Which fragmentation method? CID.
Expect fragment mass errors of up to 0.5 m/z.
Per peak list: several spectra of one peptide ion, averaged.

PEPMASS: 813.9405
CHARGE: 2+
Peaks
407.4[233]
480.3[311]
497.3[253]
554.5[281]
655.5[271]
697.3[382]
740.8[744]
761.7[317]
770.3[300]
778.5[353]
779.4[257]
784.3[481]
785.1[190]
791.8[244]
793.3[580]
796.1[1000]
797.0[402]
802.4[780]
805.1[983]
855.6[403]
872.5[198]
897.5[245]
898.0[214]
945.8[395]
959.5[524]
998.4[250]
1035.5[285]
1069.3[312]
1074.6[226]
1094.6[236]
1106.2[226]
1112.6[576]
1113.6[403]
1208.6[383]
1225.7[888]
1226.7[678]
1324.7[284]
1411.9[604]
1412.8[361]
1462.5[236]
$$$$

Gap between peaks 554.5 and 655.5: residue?
The gap amounts to 101.0; the matching residue is threonine (T) at residue mass 101.0.

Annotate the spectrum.
y3: 407.4
b5-H2O: 497.3
y4: 554.5
y5: 655.5
y13²⁺: 770.3
y6: 784.3
p-H2O²⁺: 805.1
y7: 897.5
y8: 998.4
y9-H2O: 1094.6
y9: 1112.6
y9 isotope: 1113.6
y10: 1225.7
y10 isotope: 1226.7
y11: 1324.7
y12: 1411.9
y12 isotope: 1412.8

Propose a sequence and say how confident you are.
SQSVLNTLETFFIK (confident, 99%)